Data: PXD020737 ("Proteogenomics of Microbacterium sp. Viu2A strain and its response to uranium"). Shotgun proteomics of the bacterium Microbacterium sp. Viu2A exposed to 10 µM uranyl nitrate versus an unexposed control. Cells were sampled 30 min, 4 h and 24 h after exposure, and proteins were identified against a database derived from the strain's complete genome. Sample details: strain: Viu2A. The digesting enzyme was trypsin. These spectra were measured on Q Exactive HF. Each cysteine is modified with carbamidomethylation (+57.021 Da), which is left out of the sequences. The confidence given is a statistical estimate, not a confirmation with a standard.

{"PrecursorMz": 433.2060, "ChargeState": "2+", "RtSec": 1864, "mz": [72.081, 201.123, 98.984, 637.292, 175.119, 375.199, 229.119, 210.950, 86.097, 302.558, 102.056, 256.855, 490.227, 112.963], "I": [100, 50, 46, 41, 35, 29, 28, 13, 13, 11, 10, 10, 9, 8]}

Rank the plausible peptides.
VEFDAER
Posterior probability: 0.99
Other contenders: nothing close

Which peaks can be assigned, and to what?
72.081 -> imm(V); 201.123 -> a2+; 637.292 -> y5+; 175.119 -> y1+; 375.199 -> y3+; 229.119 -> b2+; 102.056 -> imm(E); 490.227 -> y4+

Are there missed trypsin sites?
The peptide contains none.